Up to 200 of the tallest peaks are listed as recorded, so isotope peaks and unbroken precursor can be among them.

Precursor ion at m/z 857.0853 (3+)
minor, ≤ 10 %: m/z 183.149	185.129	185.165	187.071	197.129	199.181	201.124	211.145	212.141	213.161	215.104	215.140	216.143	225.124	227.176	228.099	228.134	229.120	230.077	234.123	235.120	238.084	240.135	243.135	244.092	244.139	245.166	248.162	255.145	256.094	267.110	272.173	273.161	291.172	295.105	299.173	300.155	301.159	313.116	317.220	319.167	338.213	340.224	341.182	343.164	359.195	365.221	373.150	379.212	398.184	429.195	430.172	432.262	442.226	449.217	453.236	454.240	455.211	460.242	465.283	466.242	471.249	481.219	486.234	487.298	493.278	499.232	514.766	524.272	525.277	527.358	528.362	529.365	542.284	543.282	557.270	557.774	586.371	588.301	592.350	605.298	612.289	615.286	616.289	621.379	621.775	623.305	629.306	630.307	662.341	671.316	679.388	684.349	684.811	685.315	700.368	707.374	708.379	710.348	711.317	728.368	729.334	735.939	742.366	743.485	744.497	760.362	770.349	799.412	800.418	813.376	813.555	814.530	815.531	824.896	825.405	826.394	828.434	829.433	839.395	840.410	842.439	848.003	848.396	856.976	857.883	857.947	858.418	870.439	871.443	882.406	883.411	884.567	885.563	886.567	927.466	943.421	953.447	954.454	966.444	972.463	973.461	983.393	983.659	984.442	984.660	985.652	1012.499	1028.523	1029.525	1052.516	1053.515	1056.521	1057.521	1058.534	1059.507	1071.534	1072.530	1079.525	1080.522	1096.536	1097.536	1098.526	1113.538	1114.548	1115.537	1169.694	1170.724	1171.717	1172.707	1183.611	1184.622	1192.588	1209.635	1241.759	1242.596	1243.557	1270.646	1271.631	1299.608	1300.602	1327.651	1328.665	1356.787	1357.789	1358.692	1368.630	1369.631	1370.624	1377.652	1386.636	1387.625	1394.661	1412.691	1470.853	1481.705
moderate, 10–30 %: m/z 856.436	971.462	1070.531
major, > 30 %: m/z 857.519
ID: LIEHVDYWGEGSIVN(deam)GGLYSGFR
Reliability: fairly confident, 95%
Other contenders: none in contention
Modifications: deamidation on N15
Theoretical neutral mass: 2568.2285 Da
Mass error: +2.2 ppm
Share of listed intensity explained: 34%
Backbone bonds with an ion: 16 of 22
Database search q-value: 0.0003
What each peak is: y3 (379.212); y4 (466.242); y5 (629.306); y7 (799.412); y9 (971.462); y9²⁺ (486.234); y10 (1070.531); y11 (1183.611); y12 (1270.646); b2 (227.176); b4 (493.278); b5 (592.350); b6 (707.374); b7 (870.439); b8 (1056.521); b9 (1113.538); b9²⁺ (557.270); b10 (1242.596); b11 (1299.608); b12 (1386.636); b19²⁺ (1052.516); y4-NH3 (449.217); y9-H2O (953.447); b3-H2O (338.213); b12-H2O (1368.630); b12-H2O²⁺ (684.811); b13-H2O (1481.705); b15-H2O²⁺ (848.396); b21-H2O²⁺ (1115.537); a2 (199.181); a4 (465.283); a7 (842.439); a8 (1028.523); int. IV-CO (185.165); int. GE (187.071); int. SI (201.124); int. IV (213.161); int. VD (215.104); int. IE-CO (215.140); int. IE-H2O (225.124); int. GGL (228.134); int. N(deam)GG (230.077); int. IE (243.135); int. GEG (244.092); int. EH (267.110); int. N(deam)GGL (343.164); int. WGE (373.150); int. WGEG (430.172); int. IE-CO M+1 (216.143); int. IE M+1 (244.139); b9²⁺ M+1 (557.774); y5 M+1 (630.307); b12-H2O²⁺ M+1 (685.315); b6 M+1 (708.379); y7 M+1 (800.418); b7 M+1 (871.443); y9 M+1 (972.463); y9 M+2 (973.461); a8 M+1 (1029.525); b8 M+1 (1057.521); b8 M+2 (1058.534); y10 M+1 (1071.534); y10 M+2 (1072.530); b9 M+1 (1114.548); y11 M+1 (1184.622); b11 M+1 (1300.602); b12-H2O M+1 (1369.631); b12-H2O M+2 (1370.624)

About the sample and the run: Derived from Bombyx mori. Sample details: material: whole animal; time: pupa, day 3 post-pupation; stage: pupa. Digestion enzyme: trypsin. For these measurements the instrument was Orbitrap Exploris 480 and fragmentation was done by HCD.